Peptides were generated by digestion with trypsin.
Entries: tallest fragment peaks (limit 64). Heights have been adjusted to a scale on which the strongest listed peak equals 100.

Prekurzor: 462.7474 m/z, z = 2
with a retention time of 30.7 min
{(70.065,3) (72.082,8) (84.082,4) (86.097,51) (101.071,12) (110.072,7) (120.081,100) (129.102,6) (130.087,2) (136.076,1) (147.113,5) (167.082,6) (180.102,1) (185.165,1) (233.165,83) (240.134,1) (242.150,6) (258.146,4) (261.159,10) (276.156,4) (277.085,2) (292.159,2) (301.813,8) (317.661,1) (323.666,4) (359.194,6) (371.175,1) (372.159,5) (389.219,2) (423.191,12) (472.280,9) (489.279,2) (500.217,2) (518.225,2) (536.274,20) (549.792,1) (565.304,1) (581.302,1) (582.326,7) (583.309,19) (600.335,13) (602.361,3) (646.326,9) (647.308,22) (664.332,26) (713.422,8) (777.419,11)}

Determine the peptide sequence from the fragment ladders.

The precursor at m/z 462.7474, charge 2+, has a neutral mass of 923.480 Da.

y-ion ladder, read starting at the C-terminus, from H2O plus a proton (19.018):
y1 147.113: +128.095 = K
y2 276.156: +129.043 = E
y3 423.191: +147.035 = M(+15.99)
y4 536.274: +113.083 = L/I
y5 664.332: +128.058 = Q
y6 777.419: +113.087 = L/I
Going from the last y ion to the whole peptide (MH+): 147.07 = F

b series, N-terminal end first, starting from the mass of a proton (1.007):
b2 261.159: +260.152 = a gap that could be F + L/I
b3 389.219: +128.060 = Q

We match the spectrum to FLQLM[Oxidation]EK, calculated mass 923.479 Da. Note that the steps do not separate L from I.

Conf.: very strong
Fragment assignments:
ion	m/z
imm. K-NH3	84.08
imm. L/I	86.10
imm. Q	101.07
imm. F	120.08
y1-H2O	129.10
y1-NH3	130.09
y1	147.11
a2	233.17
LQ internal	242.15
y2-H2O	258.15
b2	261.16
y2	276.16
M[Oxidation]E internal	277.09
y5-H2O^2	323.67
y3-CH4SO	359.19
b3	389.22
y3	423.19
y4-CH4SO	472.28
QLM[Oxidation]E internal	518.23
y4	536.27
y5-CH4SO	600.34
y5-H2O	646.33
y5-NH3	647.31
y5	664.33
y6-CH4SO	713.42
y6	777.42